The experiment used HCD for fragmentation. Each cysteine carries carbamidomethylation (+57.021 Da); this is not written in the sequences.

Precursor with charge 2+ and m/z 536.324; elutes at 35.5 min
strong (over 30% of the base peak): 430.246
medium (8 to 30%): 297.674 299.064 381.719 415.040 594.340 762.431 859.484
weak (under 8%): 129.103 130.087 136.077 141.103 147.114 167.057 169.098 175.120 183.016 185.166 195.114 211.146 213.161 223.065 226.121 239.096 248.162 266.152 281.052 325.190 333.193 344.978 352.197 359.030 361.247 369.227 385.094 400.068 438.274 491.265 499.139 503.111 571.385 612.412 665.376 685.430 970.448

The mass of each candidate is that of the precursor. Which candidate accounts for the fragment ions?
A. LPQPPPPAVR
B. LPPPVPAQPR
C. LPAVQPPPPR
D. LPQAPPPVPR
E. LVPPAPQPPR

Answer: E
The b and y ion matches total 2 for A, 2 for B, 3 for C, 2 for D and 11 for E.

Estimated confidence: high
Assigned peaks:
y_1 +R: 175.120
y_3 +PP: 369.227
y_5 +PQ: 594.340
y_5(2+): 297.674
y_6 +A: 665.376
y_6(2+): 333.193
y_7 +P: 762.431
y_7(2+): 381.719
y_8 +P: 859.484
y_8(2+): 430.246
b_2 +LV: 213.161
y_3-NH3: 352.197
a_2: 185.166
internal-PA-CO: 141.103
internal-PA: 169.098
internal-PP: 195.114
internal-PQ: 226.121
internal-PPA: 266.152
internal-PPAPQ: 491.265